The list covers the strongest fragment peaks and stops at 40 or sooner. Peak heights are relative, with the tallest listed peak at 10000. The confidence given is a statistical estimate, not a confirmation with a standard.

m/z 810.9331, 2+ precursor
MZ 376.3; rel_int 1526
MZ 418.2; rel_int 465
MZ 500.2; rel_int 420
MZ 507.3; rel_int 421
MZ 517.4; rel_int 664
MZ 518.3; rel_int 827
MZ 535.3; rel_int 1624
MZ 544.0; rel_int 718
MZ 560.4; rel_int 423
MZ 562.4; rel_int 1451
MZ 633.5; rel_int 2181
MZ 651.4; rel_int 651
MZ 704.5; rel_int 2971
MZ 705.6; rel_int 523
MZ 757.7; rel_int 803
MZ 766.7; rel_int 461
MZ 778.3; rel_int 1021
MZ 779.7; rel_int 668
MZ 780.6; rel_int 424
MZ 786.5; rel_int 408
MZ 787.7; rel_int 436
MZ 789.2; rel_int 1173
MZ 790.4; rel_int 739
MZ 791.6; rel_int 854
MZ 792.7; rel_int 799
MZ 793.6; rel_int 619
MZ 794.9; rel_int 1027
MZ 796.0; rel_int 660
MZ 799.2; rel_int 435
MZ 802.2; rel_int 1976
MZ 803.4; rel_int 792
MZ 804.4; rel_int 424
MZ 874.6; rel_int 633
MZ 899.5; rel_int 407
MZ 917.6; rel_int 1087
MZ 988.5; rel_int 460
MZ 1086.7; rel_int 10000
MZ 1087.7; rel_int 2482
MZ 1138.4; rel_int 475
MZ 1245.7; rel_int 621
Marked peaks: 1086.7: y_8, 704.5: y_4, 1087.7: y_8 M+1, 633.5: y_3, 802.2: prec-H2O++, 535.3: b_5, 376.3: y_1, 562.4: y_2, 917.6: b_9, 518.3: b_5-NH3, 544.0: y_8++, 517.4: b_5-H2O, 651.4: y_10++, 874.6: y_6, 1245.7: b_12, 705.6: y_4 M+1, 988.5: b_10, 507.3: a_5, 786.5: y_5-NH3, 899.5: b_9-H2O
Proposed sequence: YGVSQPDAVAAWK(+229.16) (very strong, 99%)
Theoretical neutral mass: 1619.8510 Da
Share of listed intensity explained: 71%
Organism: Mus musculus

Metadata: The material is from Mus musculus. Experimental condition: strain: RAW 264.7; material: macrophage cells; extract: streptavidin enrichment of probe-crosslinked proteins. Enzymatic digestion was performed using trypsin. Peptides were fragmented with CID. Fragment tolerance: 0.5 m/z.